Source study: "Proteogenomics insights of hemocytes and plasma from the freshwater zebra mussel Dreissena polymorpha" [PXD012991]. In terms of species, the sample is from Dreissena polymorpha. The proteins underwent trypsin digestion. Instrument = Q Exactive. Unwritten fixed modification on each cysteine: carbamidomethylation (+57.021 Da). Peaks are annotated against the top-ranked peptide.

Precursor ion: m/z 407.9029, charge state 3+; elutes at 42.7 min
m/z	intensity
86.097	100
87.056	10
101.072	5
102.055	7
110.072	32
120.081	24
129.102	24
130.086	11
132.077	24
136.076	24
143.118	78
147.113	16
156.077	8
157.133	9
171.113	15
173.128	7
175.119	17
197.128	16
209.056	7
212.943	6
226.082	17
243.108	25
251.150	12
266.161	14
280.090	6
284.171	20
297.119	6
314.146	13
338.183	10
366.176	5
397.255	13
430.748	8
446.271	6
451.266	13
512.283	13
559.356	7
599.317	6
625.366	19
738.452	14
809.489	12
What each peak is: 147.113 y1 +K | 284.171 y2 +H | 397.255 y3 +L | 512.283 y4 +D | 625.366 y5 +L | 738.452 y6 +L | 809.489 y7 +A | 171.113 b2 +AV | 129.102 y1-H2O | 130.086 y1-NH3 | 266.161 y2-H2O | 143.118 a2 | 243.108 internal NQ | 251.150 internal LH | 314.146 internal NQA | 366.176 internal DLH | 86.097 imm L/I | 87.056 imm N | 101.072 imm Q | 110.072 imm H
ID: AVNQALLDLHK
Est. probability: 0.99
Theoretical neutral mass: 1220.6877 Da | Error: -0.7 ppm | Backbone bonds with an ion: 8 of 10 | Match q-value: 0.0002 | Protein: Ferritin (DPMN_109292, A0A9D4KAD2) | Residues: 107-117 | Protein's organism: Dreissena polymorpha | Observed mass: 1220.687 Da